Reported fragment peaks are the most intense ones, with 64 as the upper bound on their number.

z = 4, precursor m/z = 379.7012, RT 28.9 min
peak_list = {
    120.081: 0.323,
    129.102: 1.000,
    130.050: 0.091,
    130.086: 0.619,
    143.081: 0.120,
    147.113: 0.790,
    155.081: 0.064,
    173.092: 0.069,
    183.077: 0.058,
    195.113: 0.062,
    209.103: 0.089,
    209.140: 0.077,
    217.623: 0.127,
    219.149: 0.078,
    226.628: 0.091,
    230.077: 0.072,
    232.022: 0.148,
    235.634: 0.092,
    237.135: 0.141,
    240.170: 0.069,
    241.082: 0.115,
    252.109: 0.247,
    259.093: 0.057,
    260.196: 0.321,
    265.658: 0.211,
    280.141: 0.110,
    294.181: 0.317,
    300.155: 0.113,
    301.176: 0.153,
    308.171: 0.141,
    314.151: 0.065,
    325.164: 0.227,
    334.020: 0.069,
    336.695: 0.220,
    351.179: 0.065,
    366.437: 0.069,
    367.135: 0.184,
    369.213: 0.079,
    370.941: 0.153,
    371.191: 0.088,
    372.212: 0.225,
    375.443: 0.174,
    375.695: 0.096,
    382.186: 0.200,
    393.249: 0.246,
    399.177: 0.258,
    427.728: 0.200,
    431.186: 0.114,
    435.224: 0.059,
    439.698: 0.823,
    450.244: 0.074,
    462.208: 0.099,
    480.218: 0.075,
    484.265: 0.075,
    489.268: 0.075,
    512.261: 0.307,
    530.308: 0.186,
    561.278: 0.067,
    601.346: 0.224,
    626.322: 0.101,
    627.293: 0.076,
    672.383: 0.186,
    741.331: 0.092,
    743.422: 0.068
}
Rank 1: KKEEEEAAAHVFK - 0.99
Mods: none
Precursor error: +1.8 ppm
Explained intensity: 57%
Bond coverage: 8 of 12
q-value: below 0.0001
Taxon: Trichoplusia ni
Order taken from the database: none
Peak labels: 147.113 -> y1 +K | 294.181 -> y2 +F | 393.249 -> y3 +V | 530.308 -> y4 +H | 265.658 -> y4 2+ | 601.346 -> y5 +A | 301.176 -> y5 2+ | 672.383 -> y6 +A | 336.695 -> y6 2+ | 743.422 -> y7 +A | 372.212 -> y7 2+ | 129.102 -> b2 2+ +KK | 130.086 -> y1-NH3 | 427.728 -> y8-H2O 2+ | 240.170 -> b2-NH3 | 369.213 -> b3-NH3 | 627.293 -> b5-NH3 | 314.151 -> b5-NH3 2+ | 375.443 -> precursor-NH3 4+ | 143.081 -> internal-AA | 209.103 -> internal-AH | 209.140 -> internal-HV-CO | 237.135 -> internal-HV | 241.082 -> internal-EE-H2O | 259.093 -> internal-EE | 280.141 -> internal-AAH | 308.171 -> internal-AHV | 351.179 -> internal-AAAH | 120.081 -> imm. F | 375.695 -> precursor-NH3 4+ isotope

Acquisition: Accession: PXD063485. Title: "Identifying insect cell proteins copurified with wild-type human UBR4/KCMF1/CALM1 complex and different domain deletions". Material from Trichoplusia ni was analysed. Sample conditions: strain: High Five cells; material: purified recombinant human UBR4/KCMF1/CALM1 complex with copurified insect proteins; extract: HisTrap affinity and size-exclusion purification. The digesting enzyme was trypsin. Instrument: Orbitrap Exploris 480 (fragmentation by HCD).